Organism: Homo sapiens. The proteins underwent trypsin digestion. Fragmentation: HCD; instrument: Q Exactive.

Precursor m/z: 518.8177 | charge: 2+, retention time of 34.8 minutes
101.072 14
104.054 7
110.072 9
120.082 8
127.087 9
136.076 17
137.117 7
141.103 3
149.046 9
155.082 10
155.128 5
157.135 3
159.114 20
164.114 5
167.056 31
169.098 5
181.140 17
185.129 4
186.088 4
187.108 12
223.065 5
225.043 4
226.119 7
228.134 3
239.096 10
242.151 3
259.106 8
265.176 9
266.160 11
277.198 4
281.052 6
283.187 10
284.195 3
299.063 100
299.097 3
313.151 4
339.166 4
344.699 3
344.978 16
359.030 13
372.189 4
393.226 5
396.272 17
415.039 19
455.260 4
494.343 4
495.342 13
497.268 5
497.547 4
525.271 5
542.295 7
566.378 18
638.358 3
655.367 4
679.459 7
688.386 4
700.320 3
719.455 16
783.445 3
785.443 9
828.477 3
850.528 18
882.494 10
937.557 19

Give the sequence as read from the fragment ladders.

Charge 2+ and m/z 518.8177 put the neutral mass of the precursor at 1035.621 Da.

y series read C-terminus first; origin at water plus a proton (19.018):
y1 155.128: +136.110 = K(+8.01)
y2 283.187: +128.059 = Q
y3 396.272: +113.085 = L/I
y4 495.342: +99.070 = V
y5 566.378: +71.036 = A
y6 679.459: +113.081 = L/I
y8 850.528: +171.069 = possibly G + N
y9 937.557: +87.029 = S
The last y ion falls 99.07 short of MH+, which corresponds to V

Stepping through the b ions from the N-terminus, beginning from a proton (1.007):
b2 187.108: +186.101 = possibly S + V
b? 542.295: +355.187 = unidentified residues

The steps fix VS<gap 171.069>LAVLQK[Label:13C(6)15N(2)], where a mass stands for residues that they leave open. I and L are not distinguished.

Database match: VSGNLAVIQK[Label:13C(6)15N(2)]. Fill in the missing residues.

- GN: calculated 171.064, observed 171.069
The peptide's calculated mass is 1035.617 Da.

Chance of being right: 99%
Peak identities:
* 101.072 = imm. Q
* 137.117 = y1-H2O
* 155.128 = y1
* 159.114 = a2
* 169.098 = b2-H2O
* 187.108 = b2
* 226.119 = b3-H2O
* 259.106 = SGN internal
* 265.176 = y2-H2O
* 266.160 = y2-NH3
* 283.187 = y2
* 284.195 = LAV internal
* 372.189 = SGNL internal
* 396.272 = y3
* 495.342 = y4
* 525.271 = b6-NH3
* 542.295 = b6
* 566.378 = y5
* 679.459 = y6
* 850.528 = y8
* 937.557 = y9